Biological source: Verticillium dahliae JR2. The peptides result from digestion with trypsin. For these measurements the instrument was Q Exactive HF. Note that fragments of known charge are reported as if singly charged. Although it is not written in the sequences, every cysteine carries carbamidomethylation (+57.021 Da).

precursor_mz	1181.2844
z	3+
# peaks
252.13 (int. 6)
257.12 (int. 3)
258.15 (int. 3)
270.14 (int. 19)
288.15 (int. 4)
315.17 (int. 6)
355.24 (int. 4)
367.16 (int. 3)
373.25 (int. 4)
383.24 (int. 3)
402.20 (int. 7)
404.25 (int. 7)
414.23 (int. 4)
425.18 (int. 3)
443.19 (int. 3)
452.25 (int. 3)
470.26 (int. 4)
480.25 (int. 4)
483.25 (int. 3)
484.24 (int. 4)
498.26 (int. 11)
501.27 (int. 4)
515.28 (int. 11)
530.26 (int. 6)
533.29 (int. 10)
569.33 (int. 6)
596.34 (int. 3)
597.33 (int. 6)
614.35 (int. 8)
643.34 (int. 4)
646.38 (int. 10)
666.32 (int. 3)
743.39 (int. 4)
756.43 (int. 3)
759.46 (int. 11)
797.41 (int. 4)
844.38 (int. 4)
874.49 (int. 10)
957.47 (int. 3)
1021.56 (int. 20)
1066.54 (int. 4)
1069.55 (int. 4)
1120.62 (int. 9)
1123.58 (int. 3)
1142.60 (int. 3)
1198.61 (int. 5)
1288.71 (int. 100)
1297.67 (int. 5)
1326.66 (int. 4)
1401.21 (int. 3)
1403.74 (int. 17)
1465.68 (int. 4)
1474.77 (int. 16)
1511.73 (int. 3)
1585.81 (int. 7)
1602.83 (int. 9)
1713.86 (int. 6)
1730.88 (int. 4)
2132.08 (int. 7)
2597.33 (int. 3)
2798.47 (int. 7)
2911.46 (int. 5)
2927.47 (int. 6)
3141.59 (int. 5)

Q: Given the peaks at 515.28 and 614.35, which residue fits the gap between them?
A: Taking the difference yields 99.07, in agreement with valine (V), residue mass 99.07.

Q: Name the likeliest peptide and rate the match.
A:
  LSSLNVEGQQQLLSSNLQQADPAVFDIIEKEK (99%)

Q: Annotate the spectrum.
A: 1288.71 -> y11, 1021.56 -> y8, 270.14 -> b3-18, 1403.74 -> y12, 1474.77 -> y13, 759.46 -> y6, 515.28 -> b5, 498.26 -> b5-17, 533.29 -> y4, 646.38 -> y5, 874.49 -> y7, 1120.62 -> y9, 1602.83 -> y14, 614.35 -> b6, 1585.81 -> y14-17, 404.25 -> y3, 402.20 -> internal SSLN, 2132.08 -> y19, 1713.86 -> y15-17, 315.17 -> internal SLN, 597.33 -> b6-17, 530.26 -> internal PAVFD, 3141.59 -> y28, 1297.67 -> b12, 2911.46 -> y26-17, 743.39 -> b7, 414.23 -> internal SLNV, 643.34 -> internal PAVFDI, 1730.88 -> y15, 288.15 -> b3, 1066.54 -> y19^2+, 355.24 -> internal QLL, 257.12 -> internal QQ, 596.34 -> y10^2+, 2597.33 -> y23-17, 443.19 -> internal EGQQ, 258.15 -> y2-18

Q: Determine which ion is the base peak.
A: m/z 1288.71: y11, the last 11 residues (PAVFDIIEKEK), charge 1+.